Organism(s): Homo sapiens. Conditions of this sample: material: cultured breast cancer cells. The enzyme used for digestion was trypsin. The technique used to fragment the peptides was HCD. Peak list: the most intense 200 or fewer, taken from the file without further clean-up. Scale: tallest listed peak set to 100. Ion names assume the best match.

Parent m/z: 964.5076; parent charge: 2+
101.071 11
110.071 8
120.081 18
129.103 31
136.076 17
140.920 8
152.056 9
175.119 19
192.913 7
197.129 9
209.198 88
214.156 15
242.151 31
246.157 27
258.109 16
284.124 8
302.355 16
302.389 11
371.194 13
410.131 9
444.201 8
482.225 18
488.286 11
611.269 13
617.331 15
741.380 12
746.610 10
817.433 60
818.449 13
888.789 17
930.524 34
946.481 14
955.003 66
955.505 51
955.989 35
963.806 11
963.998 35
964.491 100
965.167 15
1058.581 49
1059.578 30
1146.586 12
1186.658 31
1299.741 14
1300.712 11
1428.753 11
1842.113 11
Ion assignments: 101.071: a1, 175.119: y1, 214.156: a2, 242.151: b2, 246.157: y2, 258.109: EQ internal, 371.194: b3, 482.225: b4-NH3, 488.286: y4, 611.269: b5-NH3, 617.331: y5, 741.380: b6, 817.433: y7, 930.524: y8, 955.003: p-H2O++, 955.505: p-H2O++ M+1, 1058.581: y9, 1059.578: y9 M+1, 1186.658: y10, 1299.741: y11, 1428.753: y12
Likeliest peptide: QLEQELQQLSLELEAR with an M+1 precursor
Conf.: highly likely
Calculated mass: 1926.0058 Da
Share of listed intensity explained: 51%
Bonds covered: 12 of 15
From protein: Leucine zipper putative tumor suppressor 2 (LZTS2, Q9BRK4)
Protein positions: 630-645